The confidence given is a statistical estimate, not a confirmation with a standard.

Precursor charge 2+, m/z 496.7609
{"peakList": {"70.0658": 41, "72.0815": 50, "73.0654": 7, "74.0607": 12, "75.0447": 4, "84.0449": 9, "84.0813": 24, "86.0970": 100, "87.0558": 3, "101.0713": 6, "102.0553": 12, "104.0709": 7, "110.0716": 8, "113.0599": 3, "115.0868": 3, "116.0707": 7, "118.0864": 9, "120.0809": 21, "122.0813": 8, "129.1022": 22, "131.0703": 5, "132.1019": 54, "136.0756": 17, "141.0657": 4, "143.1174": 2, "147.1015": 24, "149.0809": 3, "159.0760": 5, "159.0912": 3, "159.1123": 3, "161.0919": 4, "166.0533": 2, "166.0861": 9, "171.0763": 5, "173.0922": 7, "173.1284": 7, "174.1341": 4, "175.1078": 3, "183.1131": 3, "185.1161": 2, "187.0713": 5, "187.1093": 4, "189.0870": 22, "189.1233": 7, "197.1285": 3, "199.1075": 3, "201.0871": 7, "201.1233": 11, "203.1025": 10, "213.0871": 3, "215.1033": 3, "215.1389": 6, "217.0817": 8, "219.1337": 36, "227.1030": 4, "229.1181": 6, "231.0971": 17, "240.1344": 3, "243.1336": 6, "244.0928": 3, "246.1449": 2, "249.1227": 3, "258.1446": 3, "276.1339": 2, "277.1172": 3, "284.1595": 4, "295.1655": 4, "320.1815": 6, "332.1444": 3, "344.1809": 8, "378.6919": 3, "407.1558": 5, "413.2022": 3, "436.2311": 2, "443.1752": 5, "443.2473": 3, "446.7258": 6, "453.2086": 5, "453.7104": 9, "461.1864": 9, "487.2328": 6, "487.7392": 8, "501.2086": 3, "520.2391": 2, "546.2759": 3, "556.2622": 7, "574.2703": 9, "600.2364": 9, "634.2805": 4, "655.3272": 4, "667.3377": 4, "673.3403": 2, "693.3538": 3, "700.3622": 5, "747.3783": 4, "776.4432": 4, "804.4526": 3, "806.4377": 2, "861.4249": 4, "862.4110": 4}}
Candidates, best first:
- TETEIVTSL 99%
Modified residues: none
Formula: C42H73N9O18
Calculated monoisotopic mass: 991.5074 Da
Intensity explained: 43%
Protein: BBSome complex member BBS2 (BBS2, Q9BXC9)
Protein positions: 201-209
Taxon: Homo sapiens
Observed mass: 991.507 Da
Labelled peaks: {"L/I immonium": 86.0970, "y1": 132.1019, "V immonium": 72.0815, "y2": 219.1337, "b2": 231.0971, "E immonium": 102.0553, "a1": 74.0607, "y2-H2O": 201.1233, "a2": 203.1025, "E-H2O immonium": 84.0449, "b4": 461.1864, "b5": 574.2703, "int. TEI": 344.1809, "b5-H2O": 556.2622, "y3": 320.1815, "b4-H2O": 443.1752, "b8": 861.4249, "b6-H2O": 655.3272, "b2-H2O": 213.0871, "int. TEIV": 443.2473, "a5": 546.2759, "b3": 332.1444, "b6": 673.3403}

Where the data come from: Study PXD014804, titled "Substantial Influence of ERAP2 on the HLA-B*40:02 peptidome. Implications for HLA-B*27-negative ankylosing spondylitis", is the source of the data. Sample from Homo sapiens. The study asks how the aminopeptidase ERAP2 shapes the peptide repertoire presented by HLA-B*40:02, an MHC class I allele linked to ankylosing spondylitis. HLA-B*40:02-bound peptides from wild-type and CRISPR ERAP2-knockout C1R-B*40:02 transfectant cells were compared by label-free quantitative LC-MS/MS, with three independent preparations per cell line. The sample: strain: HMy2.C1R transfected with HLA-B*40:02; material: B lymphoblastoid cells; extract: HLA class I-bound peptides (W6/32 immunoaffinity, acid elution). Peptides analyzed as is, no protease digest. MS/MS on Q Exactive, fragmentation by HCD.